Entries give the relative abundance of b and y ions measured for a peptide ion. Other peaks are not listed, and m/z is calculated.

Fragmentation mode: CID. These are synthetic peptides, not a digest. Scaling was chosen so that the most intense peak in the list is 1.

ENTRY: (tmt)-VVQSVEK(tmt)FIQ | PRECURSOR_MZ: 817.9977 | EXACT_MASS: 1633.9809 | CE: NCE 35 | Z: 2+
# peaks
329.239 -- 0.12 b1
428.307 -- 0.07 b2
556.366 -- 0.11 b3
604.348 -- 0.03 y8++
614.887 -- 0.25 b7++
643.398 -- 0.07 b4
653.882 -- 0.03 y9++
688.421 -- 0.75 b8++
742.466 -- 0.06 b5
744.963 -- 1.00 b9++
764.487 -- 0.14 y4
871.509 -- 0.11 b6
893.529 -- 0.08 y5
992.598 -- 0.05 y6
1079.630 -- 0.11 y7
1207.688 -- 0.09 y8
1228.767 -- 0.01 b7
1306.757 -- 0.16 y9
//

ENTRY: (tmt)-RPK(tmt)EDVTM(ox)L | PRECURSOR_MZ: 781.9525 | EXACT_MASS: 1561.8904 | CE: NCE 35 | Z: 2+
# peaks
386.271 -- 0.07 b1
485.316 -- 0.13 b4++
542.829 -- 1.00 b5++
592.364 -- 0.08 b6++
642.887 -- 0.13 b7++
716.405 -- 0.16 b8++
969.625 -- 0.02 b4
1084.651 -- 0.05 b5
1177.634 -- 0.08 y8
1183.720 -- 0.04 b6
1284.768 -- 0.02 b7
//

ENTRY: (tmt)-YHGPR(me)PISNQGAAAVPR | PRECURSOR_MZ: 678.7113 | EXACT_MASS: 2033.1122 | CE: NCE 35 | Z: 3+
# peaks
257.161 -- 0.01 y5++
265.650 -- 0.03 b2++
272.172 -- 0.10 y2
292.679 -- 0.02 y6++
294.161 -- 0.03 b3++
321.190 -- 0.01 y7++
342.687 -- 0.03 b4++
371.240 -- 0.05 y3
385.219 -- 0.03 y8++
393.234 -- 0.27 b1
427.745 -- 0.22 b5++
442.241 -- 0.02 y9++
442.277 -- 0.08 y4
476.272 -- 0.04 b6++
485.757 -- 0.05 y10++
513.314 -- 0.13 y5
530.292 -- 0.34 b2
532.814 -- 0.11 b7++
542.299 -- 0.06 y11++
576.330 -- 0.06 b8++
584.352 -- 0.09 y6
587.314 -- 0.26 b3
590.825 -- 0.10 y12++
633.351 -- 0.19 b9++
641.373 -- 0.51 y7
684.367 -- 0.04 b4
697.381 -- 0.11 b10++
724.410 -- 0.20 y14++
725.891 -- 0.14 b11++
752.921 -- 0.44 y15++
761.410 -- 0.30 b12++
769.432 -- 0.12 y8
796.928 -- 0.65 b13++
821.450 -- 1.00 y16++
832.447 -- 0.96 b14++
854.483 -- 0.06 b5
881.981 -- 0.49 b15++
883.474 -- 0.19 y9
930.508 -- 0.31 b16++
951.536 -- 0.04 b6
970.506 -- 0.21 y10
1083.591 -- 0.04 y11
1180.643 -- 0.25 y12
1350.760 -- 0.01 y13
//

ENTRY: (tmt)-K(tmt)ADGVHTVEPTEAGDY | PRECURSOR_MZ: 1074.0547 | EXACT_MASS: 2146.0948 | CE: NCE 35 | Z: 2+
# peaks
554.209 -- 0.01 y5
587.428 -- 0.07 b1
633.882 -- 0.07 b8++
655.257 -- 0.01 y6
658.465 -- 0.04 b2
659.302 -- 0.01 y12++
698.403 -- 0.44 b9++
746.930 -- 0.04 b10++
752.310 -- 0.35 y7
773.492 -- 0.76 b3
797.454 -- 0.04 b11++
830.514 -- 0.07 b4
861.975 -- 0.32 b12++
881.352 -- 0.10 y8
897.494 -- 0.25 b13++
926.004 -- 0.13 b14++
929.582 -- 0.23 b5
980.421 -- 0.03 y9
983.518 -- 1.00 b15++
1167.689 -- 0.09 b7
1218.527 -- 0.10 y11
1266.757 -- 0.29 b8
1374.617 -- 0.25 y13
1395.800 -- 0.70 b9
1489.644 -- 0.02 y14
1560.681 -- 0.02 y15
//

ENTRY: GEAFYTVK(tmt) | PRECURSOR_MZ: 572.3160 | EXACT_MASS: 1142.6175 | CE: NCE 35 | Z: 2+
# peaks
187.071 -- 0.02 b2
258.108 -- 0.08 b3
370.231 -- 0.01 y4++
376.276 -- 1.00 y1
405.177 -- 0.12 b4
443.765 -- 0.05 y5++
475.344 -- 0.31 y2
479.284 -- 0.11 y6++
543.805 -- 0.02 y7++
576.392 -- 0.03 y3
669.288 -- 0.15 b6
739.455 -- 0.30 y4
768.356 -- 0.29 b7
886.524 -- 0.05 y5
957.561 -- 0.01 y6
//

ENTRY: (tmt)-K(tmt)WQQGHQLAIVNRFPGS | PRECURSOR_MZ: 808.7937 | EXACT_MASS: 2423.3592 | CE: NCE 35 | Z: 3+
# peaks
260.124 -- 0.03 y3
294.218 -- 0.01 b1++
387.257 -- 0.02 b2++
407.193 -- 0.03 y4
451.287 -- 0.10 b3++
480.767 -- 0.01 y9++
515.316 -- 0.10 b4++
537.309 -- 0.02 y10++
543.827 -- 0.09 b5++
563.294 -- 0.04 y5
587.428 -- 0.10 b1
601.338 -- 0.01 y11++
612.356 -- 0.29 b6++
669.867 -- 0.07 y12++
676.385 -- 1.00 b7++
677.337 -- 0.25 y6
698.378 -- 0.07 y13++
732.927 -- 0.59 b8++
762.408 -- 0.08 y14++
768.446 -- 0.76 b9++
773.507 -- 0.41 b2
776.405 -- 0.70 y7
824.988 -- 0.25 b10++
826.437 -- 0.05 y15++
874.522 -- 0.32 b11++
889.489 -- 0.25 y8
901.566 -- 0.10 b3
919.476 -- 0.05 y16++
931.544 -- 0.10 b12++
960.526 -- 0.44 y9
1009.594 -- 0.09 b13++
1029.625 -- 0.11 b4
1073.610 -- 0.36 y10
1083.128 -- 0.11 b14++
1086.646 -- 0.09 b5
1131.655 -- 0.01 b15++
1201.669 -- 0.17 y11
1223.705 -- 0.07 b6
1338.728 -- 0.02 y12
1351.764 -- 0.01 b7
1395.749 -- 0.04 y13
//

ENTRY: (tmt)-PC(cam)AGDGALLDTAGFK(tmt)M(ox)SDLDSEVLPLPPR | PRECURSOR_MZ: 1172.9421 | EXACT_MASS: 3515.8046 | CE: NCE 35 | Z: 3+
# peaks
369.224 -- 0.03 y3
579.361 -- 0.09 y5
692.445 -- 0.06 y6
719.383 -- 0.03 y13++
730.339 -- 0.36 b5
787.361 -- 0.06 b6
791.514 -- 0.09 y7
858.398 -- 0.06 b7
920.556 -- 0.03 y8
967.016 -- 0.06 b15++
971.482 -- 0.06 b8
1007.588 -- 0.33 y9
1040.534 -- 0.12 b16++
1045.064 -- 0.03 y16++
1073.574 -- 0.09 y17++
1084.050 -- 0.06 b17++
1084.566 -- 0.09 b9
1122.615 -- 0.18 y10
1141.563 -- 1.00 b18++
1159.617 -- 0.09 y19++
1199.593 -- 0.30 b10
1235.699 -- 0.21 y11
1255.619 -- 0.39 b20++
1299.135 -- 0.06 b21++
1330.214 -- 0.06 y22++
1350.726 -- 0.03 y12
1363.656 -- 0.24 b22++
1365.733 -- 0.03 y23++
1371.678 -- 0.06 b12
1394.244 -- 0.15 y24++
1437.758 -- 0.15 y13
1451.757 -- 0.03 y25++
1469.733 -- 0.15 b24++
1480.268 -- 0.06 y26++
1515.786 -- 0.03 y27++
1574.801 -- 0.15 b26++
1575.767 -- 0.15 b14
1595.802 -- 0.03 y28++
1623.327 -- 0.03 b27++
//

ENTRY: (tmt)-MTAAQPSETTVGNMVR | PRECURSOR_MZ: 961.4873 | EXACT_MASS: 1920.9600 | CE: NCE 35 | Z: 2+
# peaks
361.211 -- 0.12 b1
405.228 -- 0.01 y3
462.258 -- 0.12 b2
533.295 -- 0.22 b3
576.292 -- 0.09 y5
604.333 -- 0.28 b4
675.361 -- 0.03 y6
732.391 -- 0.71 b5
776.408 -- 0.04 y7
829.444 -- 0.02 b6
877.456 -- 0.16 y8
916.476 -- 0.07 b7
1006.499 -- 0.03 y9
1045.519 -- 0.08 b8
1093.531 -- 0.04 y10
1146.566 -- 0.05 b9
1190.583 -- 1.00 y11
1247.614 -- 0.03 b10
1318.642 -- 0.12 y12
1346.682 -- 0.05 b11
1389.679 -- 0.17 y13
1403.704 -- 0.01 b12
1460.716 -- 0.10 y14
1517.747 -- 0.03 b13
1561.764 -- 0.17 y15
1648.787 -- 0.02 b14
1747.856 -- 0.03 b15
//

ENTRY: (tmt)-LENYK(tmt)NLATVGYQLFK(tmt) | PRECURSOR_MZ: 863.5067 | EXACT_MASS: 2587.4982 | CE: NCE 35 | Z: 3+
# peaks
343.254 -- 0.05 b1
376.276 -- 0.22 y1
472.297 -- 0.11 b2
523.344 -- 0.43 y2
553.834 -- 0.12 b5++
586.340 -- 0.05 b3
610.856 -- 0.49 b6++
628.366 -- 0.02 y9++
636.428 -- 0.41 y3
667.398 -- 0.66 b7++
684.908 -- 0.02 y10++
702.916 -- 0.66 b8++
749.403 -- 0.07 b4
753.440 -- 1.00 b9++
764.487 -- 0.33 y4
802.974 -- 0.73 b10++
831.485 -- 0.85 b11++
913.017 -- 0.49 b12++
920.558 -- 0.10 y12++
927.550 -- 0.27 y5
977.046 -- 0.85 b13++
984.572 -- 0.95 y6
1002.090 -- 0.04 y13++
1033.588 -- 0.53 b14++
1059.112 -- 0.22 y14++
1083.640 -- 0.27 y7
1106.661 -- 0.13 b5
1123.633 -- 0.21 y15++
1184.688 -- 0.30 y8
1220.704 -- 0.04 b6
1255.725 -- 0.19 y9
1333.788 -- 0.04 b7
1368.809 -- 0.04 y10
1404.825 -- 0.06 b8
1482.852 -- 0.04 y11
1505.873 -- 0.03 b9
1604.941 -- 0.02 b10
1661.963 -- 0.01 b11
//

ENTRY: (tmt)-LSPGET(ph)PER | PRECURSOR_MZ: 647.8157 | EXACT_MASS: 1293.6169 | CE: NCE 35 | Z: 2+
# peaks
304.162 -- 0.04 y2
343.254 -- 0.13 b1
384.650 -- 0.06 y6++
401.214 -- 1.00 y3
430.286 -- 0.19 b2
433.176 -- 0.05 y7++
527.339 -- 0.04 b3
582.228 -- 0.10 y4
584.361 -- 0.16 b4
711.271 -- 0.02 y5
713.403 -- 0.23 b5
768.292 -- 0.07 y6
865.345 -- 0.12 y7
894.417 -- 0.07 b6
952.377 -- 0.05 y8
991.470 -- 0.01 b7
1120.512 -- 0.09 b8
//

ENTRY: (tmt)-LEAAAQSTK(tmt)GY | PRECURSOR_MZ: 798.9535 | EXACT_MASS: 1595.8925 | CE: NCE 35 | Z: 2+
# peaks
343.254 -- 0.18 b1
456.753 -- 0.02 y6++
472.297 -- 0.40 b2
543.334 -- 0.29 b3
563.309 -- 0.02 y9++
596.361 -- 0.13 y3
614.371 -- 0.34 b4
627.830 -- 0.02 y10++
679.906 -- 0.62 b9++
685.408 -- 0.33 b5
697.408 -- 0.13 y4
708.417 -- 1.00 b10++
784.440 -- 0.30 y5
813.467 -- 0.16 b6
900.499 -- 0.06 b7
912.499 -- 0.23 y6
983.536 -- 0.36 y7
1001.547 -- 0.04 b8
1054.573 -- 0.28 y8
1125.610 -- 0.30 y9
1254.653 -- 0.23 y10
//

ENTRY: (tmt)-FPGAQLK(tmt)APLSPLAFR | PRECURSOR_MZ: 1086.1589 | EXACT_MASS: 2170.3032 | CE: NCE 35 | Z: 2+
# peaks
377.239 -- 0.12 b1
474.291 -- 0.01 b2
506.309 -- 0.02 y4
531.313 -- 0.02 b3
602.350 -- 0.03 b4
603.361 -- 0.08 y5
664.916 -- 0.01 y10++
690.393 -- 0.05 y6
721.458 -- 0.02 y11++
730.409 -- 0.06 b5
741.466 -- 0.02 b10++
785.488 -- 0.05 y12++
803.477 -- 0.01 y7
821.006 -- 0.02 y13++
843.493 -- 0.05 b6
849.517 -- 0.01 y14++
890.050 -- 0.04 b13++
898.043 -- 1.00 y15++
900.530 -- 0.25 y8
925.569 -- 0.05 b14++
971.567 -- 0.20 y9
999.103 -- 0.05 b15++
1200.750 -- 0.12 b7
1271.788 -- 0.18 b8
1328.825 -- 0.08 y10
1368.840 -- 0.01 b9
1441.909 -- 0.05 y11
1481.924 -- 0.05 b10
1568.956 -- 0.06 b11
1569.968 -- 0.05 y12
1641.005 -- 0.02 y13
1698.026 -- 0.02 y14
1779.093 -- 0.02 b13
1795.079 -- 0.30 y15
1997.199 -- 0.04 b15
//